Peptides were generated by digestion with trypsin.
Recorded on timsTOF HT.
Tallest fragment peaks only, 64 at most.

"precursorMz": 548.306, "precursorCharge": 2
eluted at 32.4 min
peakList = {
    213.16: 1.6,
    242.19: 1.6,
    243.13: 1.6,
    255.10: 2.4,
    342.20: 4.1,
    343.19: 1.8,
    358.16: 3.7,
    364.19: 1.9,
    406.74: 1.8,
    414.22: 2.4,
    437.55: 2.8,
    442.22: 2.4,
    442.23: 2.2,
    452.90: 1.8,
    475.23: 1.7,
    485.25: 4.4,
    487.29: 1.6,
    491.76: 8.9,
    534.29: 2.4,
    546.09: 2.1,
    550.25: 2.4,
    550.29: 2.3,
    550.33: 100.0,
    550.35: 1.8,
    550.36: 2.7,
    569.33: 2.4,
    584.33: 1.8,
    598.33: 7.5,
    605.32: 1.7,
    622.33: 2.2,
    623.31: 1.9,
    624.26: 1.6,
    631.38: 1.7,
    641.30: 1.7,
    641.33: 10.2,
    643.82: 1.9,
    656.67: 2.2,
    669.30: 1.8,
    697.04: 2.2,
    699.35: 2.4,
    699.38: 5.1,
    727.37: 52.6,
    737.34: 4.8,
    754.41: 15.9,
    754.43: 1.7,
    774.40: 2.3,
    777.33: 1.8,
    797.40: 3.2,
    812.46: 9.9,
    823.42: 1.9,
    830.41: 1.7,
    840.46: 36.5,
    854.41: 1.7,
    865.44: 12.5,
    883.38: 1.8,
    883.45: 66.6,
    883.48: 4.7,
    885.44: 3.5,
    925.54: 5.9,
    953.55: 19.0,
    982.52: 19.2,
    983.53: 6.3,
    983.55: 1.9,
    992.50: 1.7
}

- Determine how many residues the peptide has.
  Length: 9 residues.

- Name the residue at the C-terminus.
  Lysine (K)

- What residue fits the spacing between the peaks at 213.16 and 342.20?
  Between the peaks lies a gap of 129.04, matching glutamate (E), for which the residue mass is 129.04.

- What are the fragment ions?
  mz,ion
641.33,y5
754.41,y6 +L
883.45,y7 +E
442.23,y7^2+
982.52,y8 +V
491.76,y8^2+
213.16,b2 +IV
342.20,b3 +E
699.35,b6 +LDE
623.31,y5-H2O
865.44,y7-H2O
358.16,ELD internal

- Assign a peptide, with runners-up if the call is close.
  {"IVELDELHK": "very high, 99%"}

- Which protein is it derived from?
  Cyclodeaminase/cyclohydrolase domain-containing protein (NEF87_002880, A0ABY6HT52), residues 65 to 73.

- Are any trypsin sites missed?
  Zero missed sites.

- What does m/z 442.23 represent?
  m/z 442.23 is labelled y7^2+, which refers to the last 7 residues (ELDELHK), charge 2+.